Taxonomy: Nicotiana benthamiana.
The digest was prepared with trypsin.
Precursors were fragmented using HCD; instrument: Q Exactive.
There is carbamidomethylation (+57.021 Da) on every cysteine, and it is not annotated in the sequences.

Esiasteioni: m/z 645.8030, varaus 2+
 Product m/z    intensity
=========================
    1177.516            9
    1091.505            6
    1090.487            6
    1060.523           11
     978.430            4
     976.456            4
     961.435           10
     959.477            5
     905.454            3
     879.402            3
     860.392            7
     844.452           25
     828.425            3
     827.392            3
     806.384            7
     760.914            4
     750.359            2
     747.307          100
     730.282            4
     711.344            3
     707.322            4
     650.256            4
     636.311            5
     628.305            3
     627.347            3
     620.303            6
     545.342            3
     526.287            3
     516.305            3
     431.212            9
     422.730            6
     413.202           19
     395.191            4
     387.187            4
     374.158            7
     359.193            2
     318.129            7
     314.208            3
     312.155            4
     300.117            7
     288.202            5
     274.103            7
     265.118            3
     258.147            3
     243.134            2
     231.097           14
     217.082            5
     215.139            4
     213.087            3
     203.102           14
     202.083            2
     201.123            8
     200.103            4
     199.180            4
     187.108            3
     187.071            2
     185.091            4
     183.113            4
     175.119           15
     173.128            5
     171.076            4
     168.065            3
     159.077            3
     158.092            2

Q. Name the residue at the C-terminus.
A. Arginine, i.e. R.

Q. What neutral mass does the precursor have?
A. Using (m/z − 1.00728) × 2, the mass is 1289.591 Da.

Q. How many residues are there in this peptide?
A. 11 residues long.

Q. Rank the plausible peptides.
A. ISETIPGCEER
Conf.: very strong, 99%

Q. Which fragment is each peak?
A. y1-NH3+ at 158.092, a2+ at 173.128, y1+ at 175.119, b2-H2O+ at 183.113, b2+ at 201.123, int ET-CO at 203.102, int ET-H2O at 213.087, int TI at 215.139, int SE at 217.082, int ET at 231.097, int SET-H2O at 300.117, b3-H2O+ at 312.155, int SET at 318.129, y6++ at 374.158, b4-H2O+ at 413.202, b4+ at 431.212, b5-H2O+ at 526.287, y5+ at 650.256, y6-NH3+ at 730.282, y6+ at 747.307, y7+ at 860.392, y8+ at 961.435, y9+ at 1090.487, y10+ at 1177.516

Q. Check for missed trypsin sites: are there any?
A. None were missed.

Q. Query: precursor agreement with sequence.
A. A theoretical m/z of 645.8034 puts the error at -0.6 ppm.

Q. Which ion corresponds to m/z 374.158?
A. At m/z 374.158 the ion is y6++, which denotes the last 6 residues (PGCEER), charge 2+.